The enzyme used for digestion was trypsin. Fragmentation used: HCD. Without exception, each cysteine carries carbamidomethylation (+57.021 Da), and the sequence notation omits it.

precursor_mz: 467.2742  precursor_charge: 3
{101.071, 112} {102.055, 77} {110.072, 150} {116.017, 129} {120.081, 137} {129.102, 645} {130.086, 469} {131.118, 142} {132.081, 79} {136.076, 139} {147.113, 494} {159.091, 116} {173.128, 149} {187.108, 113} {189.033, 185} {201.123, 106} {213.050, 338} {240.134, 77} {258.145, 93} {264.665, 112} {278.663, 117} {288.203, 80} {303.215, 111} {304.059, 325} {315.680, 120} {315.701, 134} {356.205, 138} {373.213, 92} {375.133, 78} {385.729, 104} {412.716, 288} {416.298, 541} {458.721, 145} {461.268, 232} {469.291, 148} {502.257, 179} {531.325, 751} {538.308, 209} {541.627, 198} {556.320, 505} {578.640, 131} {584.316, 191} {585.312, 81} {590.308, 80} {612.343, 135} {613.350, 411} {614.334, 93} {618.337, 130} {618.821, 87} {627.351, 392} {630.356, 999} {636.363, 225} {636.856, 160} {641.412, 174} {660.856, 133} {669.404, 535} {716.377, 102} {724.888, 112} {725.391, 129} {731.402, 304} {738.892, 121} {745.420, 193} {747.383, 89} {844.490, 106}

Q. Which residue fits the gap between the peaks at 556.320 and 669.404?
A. With a residue mass of 113.084, leucine or isoleucine (L/I) matches the gap of 113.084.

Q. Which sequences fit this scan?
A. ARQLSLTPRTEK (high, 99%)

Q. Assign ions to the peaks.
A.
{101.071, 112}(Q immonium) {102.055, 77}(E immonium) {110.072, 150}(?) {116.017, 129}(?) {120.081, 137}(?) {129.102, 645}(y1-H2O) {130.086, 469}(y1-NH3) {131.118, 142}(?) {132.081, 79}(?) {136.076, 139}(?) {147.113, 494}(y1) {159.091, 116}(?) {173.128, 149}(?) {187.108, 113}(?) {189.033, 185}(?) {201.123, 106}(?) {213.050, 338}(?) {240.134, 77}(?) {258.145, 93}(y2-H2O) {264.665, 112}(?) {278.663, 117}(b5++) {288.203, 80}(?) {303.215, 111}(?) {304.059, 325}(?) {315.680, 120}(y5++) {315.701, 134}(?) {356.205, 138}(b3) {373.213, 92}(?) {375.133, 78}(?) {385.729, 104}(b7++) {412.716, 288}(?) {416.298, 541}(?) {458.721, 145}(?) {461.268, 232}(parent-H2O+++) {469.291, 148}(b4) {502.257, 179}(?) {531.325, 751}(?) {538.308, 209}(b5-H2O) {541.627, 198}(?) {556.320, 505}(b5) {578.640, 131}(?) {584.316, 191}(?) {585.312, 81}(?) {590.308, 80}(?) {612.343, 135}(y5-H2O) {613.350, 411}(?) {614.334, 93}(?) {618.337, 130}(?) {618.821, 87}(?) {627.351, 392}(b11++) {630.356, 999}(y5) {636.363, 225}(?) {636.856, 160}(?) {641.412, 174}(a6) {660.856, 133}(?) {669.404, 535}(b6) {716.377, 102}(?) {724.888, 112}(?) {725.391, 129}(?) {731.402, 304}(y6) {738.892, 121}(?) {745.420, 193}(?) {747.383, 89}(?) {844.490, 106}(y7)

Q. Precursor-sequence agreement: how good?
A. The error is +4.6 ppm relative to the theoretical m/z of 467.2720.

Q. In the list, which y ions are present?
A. y1, y5, y6 and y7.

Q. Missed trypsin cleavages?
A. 2 missed, following R2 and R9.